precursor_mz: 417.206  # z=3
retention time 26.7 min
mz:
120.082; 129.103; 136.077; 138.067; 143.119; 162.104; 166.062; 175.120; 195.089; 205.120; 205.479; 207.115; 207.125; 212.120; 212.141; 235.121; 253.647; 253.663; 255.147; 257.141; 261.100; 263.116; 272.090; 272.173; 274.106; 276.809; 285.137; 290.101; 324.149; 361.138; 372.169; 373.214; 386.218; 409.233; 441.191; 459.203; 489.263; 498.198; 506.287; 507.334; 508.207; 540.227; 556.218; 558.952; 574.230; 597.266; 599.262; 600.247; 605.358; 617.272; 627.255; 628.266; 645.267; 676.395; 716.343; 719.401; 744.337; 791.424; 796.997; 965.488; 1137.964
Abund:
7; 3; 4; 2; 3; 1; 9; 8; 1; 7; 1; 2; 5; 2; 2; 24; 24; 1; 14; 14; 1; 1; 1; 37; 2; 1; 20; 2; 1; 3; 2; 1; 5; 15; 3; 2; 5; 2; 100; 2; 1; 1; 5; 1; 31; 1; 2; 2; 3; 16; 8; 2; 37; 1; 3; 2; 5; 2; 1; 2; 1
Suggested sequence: HFSSDAVPHPR - 99%
Modifications: none | Formula: C55H80N18O16 | Share of listed intensity explained: 87% | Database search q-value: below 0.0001 | Precursor neutral mass: 1248.596 Da
Identified fragments: 175.120 -> y_1 +R, 272.173 -> y_2 +P, 409.233 -> y_3 +H, 205.120 -> y_3^2, 506.287 -> y_4 +P, 253.647 -> y_4^2, 605.358 -> y_5 +V, 676.395 -> y_6 +A, 791.424 -> y_7 +D, 965.488 -> y_9 +SS, 285.137 -> b_2 +HF, 372.169 -> b_3 +S, 459.203 -> b_4 +S, 574.230 -> b_5 +D, 645.267 -> b_6 +A, 744.337 -> b_7 +V, 255.147 -> y_2-NH3, 489.263 -> y_4-NH3, 441.191 -> b_4-H2O, 556.218 -> b_5-H2O, 627.255 -> b_6-H2O, 257.141 -> a_2, 617.272 -> a_6, 716.343 -> a_7, 207.125 -> internal PH-CO, 235.121 -> internal PH, 272.090 -> internal SSD-H2O, 274.106 -> internal SDA, 290.101 -> internal SSD, 361.138 -> internal SSDA, 120.082 -> imm. F

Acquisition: The sample was digested using trypsin. Measured on Orbitrap Exploris 480 (HCD).